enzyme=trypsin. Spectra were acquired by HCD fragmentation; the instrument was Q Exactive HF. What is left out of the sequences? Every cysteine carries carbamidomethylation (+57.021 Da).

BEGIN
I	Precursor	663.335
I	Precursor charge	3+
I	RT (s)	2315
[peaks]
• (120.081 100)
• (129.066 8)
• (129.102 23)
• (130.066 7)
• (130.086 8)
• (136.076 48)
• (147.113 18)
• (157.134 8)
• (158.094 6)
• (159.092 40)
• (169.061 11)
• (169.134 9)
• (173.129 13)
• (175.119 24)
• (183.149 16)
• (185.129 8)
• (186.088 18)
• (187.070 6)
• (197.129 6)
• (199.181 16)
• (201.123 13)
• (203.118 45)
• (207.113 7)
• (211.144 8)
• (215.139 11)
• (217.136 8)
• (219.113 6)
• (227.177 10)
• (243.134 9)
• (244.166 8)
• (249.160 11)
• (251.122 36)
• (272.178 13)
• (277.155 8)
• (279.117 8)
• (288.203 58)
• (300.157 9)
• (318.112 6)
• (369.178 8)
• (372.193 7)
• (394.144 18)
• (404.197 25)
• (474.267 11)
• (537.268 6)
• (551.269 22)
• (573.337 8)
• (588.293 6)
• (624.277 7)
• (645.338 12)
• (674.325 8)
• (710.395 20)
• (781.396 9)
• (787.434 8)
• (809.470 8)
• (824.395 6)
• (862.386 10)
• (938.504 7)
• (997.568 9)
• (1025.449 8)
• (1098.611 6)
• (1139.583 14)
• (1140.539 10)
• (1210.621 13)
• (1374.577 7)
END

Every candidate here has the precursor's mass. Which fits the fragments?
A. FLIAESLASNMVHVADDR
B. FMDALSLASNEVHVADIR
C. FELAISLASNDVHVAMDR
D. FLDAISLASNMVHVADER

B

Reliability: secure
Ion assignments: imm. F at 120.08; y1-17 at 158.09; y1 at 175.12; a2 at 251.12; b2 at 279.12; y2 at 288.20; int. DAL at 300.16; int. MDA at 318.11; b3 at 394.14; y4 at 474.27; y5 at 573.34; y6 at 710.40; y7 at 809.47; y8 at 938.50; y10 at 1139.58; y11 at 1210.62